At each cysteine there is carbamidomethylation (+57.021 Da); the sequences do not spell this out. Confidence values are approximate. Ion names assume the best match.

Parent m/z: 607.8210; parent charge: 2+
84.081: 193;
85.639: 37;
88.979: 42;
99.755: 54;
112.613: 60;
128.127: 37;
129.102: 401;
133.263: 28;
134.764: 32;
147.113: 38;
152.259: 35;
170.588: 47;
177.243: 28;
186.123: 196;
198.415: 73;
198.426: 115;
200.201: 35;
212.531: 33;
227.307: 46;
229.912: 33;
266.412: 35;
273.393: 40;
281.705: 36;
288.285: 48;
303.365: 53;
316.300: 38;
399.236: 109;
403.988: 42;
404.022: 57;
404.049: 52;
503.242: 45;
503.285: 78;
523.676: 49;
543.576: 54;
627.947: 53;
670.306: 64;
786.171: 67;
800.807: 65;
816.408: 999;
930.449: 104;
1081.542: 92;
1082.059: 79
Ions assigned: 147.113 [y1 +K] | 503.285 [y4 +EQV] | 816.408 [y7 +PTD] | 930.449 [y8 +N] | 399.236 [b4] | 129.102 [a2] | 186.123 [int GK] | 670.306 [int PTDEQV] | 84.081 [imm K-NH3]
Sequence: VGKNPTDEQVK
Match confidence: high
Chemical formula: C51H87N15O19; Theoretical neutral mass: 1213.6303 Da; Share of listed intensity explained: 57%; Source protein: Citrate synthase (A0A3Q0KVH9); Organism: Schistosoma mansoni

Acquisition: Source organism: Schistosoma mansoni. The sample: material: esophageal fragment of adult worm; time: adult, 45 days after mouse infection. Protease for the digest: trypsin. Note that the instrument was Q Exactive HF.